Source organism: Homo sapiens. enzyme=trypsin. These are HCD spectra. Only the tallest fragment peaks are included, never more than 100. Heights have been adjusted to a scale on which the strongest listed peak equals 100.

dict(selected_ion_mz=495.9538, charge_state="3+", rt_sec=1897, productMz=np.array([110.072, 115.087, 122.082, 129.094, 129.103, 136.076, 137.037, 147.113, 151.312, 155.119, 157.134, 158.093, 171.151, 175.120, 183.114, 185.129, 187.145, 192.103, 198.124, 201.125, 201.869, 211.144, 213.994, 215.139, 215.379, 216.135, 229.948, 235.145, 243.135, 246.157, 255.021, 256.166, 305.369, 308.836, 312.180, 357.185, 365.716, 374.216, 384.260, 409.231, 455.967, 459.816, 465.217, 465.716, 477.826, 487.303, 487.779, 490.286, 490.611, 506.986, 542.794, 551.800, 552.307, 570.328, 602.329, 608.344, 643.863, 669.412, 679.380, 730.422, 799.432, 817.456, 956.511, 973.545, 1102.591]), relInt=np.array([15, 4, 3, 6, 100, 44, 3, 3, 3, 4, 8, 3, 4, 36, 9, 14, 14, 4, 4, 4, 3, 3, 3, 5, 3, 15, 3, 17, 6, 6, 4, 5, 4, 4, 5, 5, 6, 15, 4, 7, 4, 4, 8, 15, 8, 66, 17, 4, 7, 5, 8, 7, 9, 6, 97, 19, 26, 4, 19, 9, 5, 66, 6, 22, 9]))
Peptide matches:
#1 KAALEGVSKDLQAR | 0.99
Cleavages seen: 13 of 13 | Residues the ladder does not order: none
Ion assignments: 175.12 y1, 246.16 y2, 374.22 y3, 487.30 y4, 602.33 y5, 730.42 y6, 365.72 y6 2+, 817.46 y7, 409.23 y7 2+, 973.55 y9, 1102.59 y10, 551.80 y10 2+, 608.34 y11 2+, 643.86 y12 2+, 679.38 y13 2+, 384.26 b4, 570.33 b6, 158.09 y1-NH3, 542.79 y10-H2O 2+, 183.11 b2-NH3, 157.13 internal-AL-CO, 185.13 internal-AL, 198.12 internal-SK-H2O, 215.14 internal-LE-CO, 216.14 internal-SK, 243.14 internal-LE, 256.17 internal-AAL